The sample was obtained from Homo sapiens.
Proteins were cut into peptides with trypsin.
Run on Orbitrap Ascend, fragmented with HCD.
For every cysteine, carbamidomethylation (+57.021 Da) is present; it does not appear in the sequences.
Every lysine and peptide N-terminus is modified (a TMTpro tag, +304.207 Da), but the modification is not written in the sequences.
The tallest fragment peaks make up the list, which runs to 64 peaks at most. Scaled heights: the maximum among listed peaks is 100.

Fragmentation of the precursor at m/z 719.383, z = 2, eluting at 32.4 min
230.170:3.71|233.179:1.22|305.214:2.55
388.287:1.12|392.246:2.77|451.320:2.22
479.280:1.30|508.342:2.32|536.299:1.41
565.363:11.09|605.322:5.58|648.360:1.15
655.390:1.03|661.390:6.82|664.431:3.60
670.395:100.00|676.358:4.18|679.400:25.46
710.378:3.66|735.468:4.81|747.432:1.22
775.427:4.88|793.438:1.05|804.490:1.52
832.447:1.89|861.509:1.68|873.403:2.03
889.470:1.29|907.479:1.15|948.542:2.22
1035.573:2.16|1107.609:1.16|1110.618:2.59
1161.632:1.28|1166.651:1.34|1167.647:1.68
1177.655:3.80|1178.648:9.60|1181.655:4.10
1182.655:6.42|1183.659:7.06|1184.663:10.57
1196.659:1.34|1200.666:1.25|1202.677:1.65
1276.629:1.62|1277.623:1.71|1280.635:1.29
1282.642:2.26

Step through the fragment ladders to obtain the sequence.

In neutral form, the 2+ precursor at m/z 719.383 has a mass of 1436.751 Da.

The y ladder begins at 19.018 (water plus a proton) and is read from the C-terminus:
y1 451.320: +432.302 = K(+304.21)
y2 508.342: +57.022 = G
y3 565.363: +57.021 = G
y4 664.431: +99.068 = V
y5 735.468: +71.037 = A
Step from the final y ion to the whole peptide (MH+): 702.29 = an unassigned stretch

b series, N-terminal end first, starting from the mass of a proton (1.007):
b1 392.246: +391.239 = S with the terminal +304.21
b2 479.280: +87.034 = S
b3 536.299: +57.019 = G
b(n) 873.403: +337.104 = an unassigned stretch
MH+ - H2O - last b ion: 546.35 = possibly K(+304.21) + N

The complement of y 735.468 lies 167.00 from b 536.299: S(+79.97)

The spectrum matches SSGS(+79.97)AVGGK, whose calculated mass is 1436.752 Da.

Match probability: 99%
Matched peaks: 451.320 is y1 | 508.342 is y2 | 565.363 is y3 | 664.431 is y4 | 735.468 is y5 | 392.246 is b1 | 479.280 is b2 | 536.299 is b3 | 873.403 is b6 | 804.490 is y6-H3PO4 | 861.509 is y7-H3PO4 | 948.542 is y8-H3PO4 | 605.322 is b4-H3PO4 | 676.358 is b5-H3PO4 | 775.427 is b6-H3PO4 | 832.447 is b7-H3PO4 | 889.470 is b8-H3PO4 | 670.395 is parent-H3PO4++ | 710.378 is parent-H2O++ | 305.214 is whole tag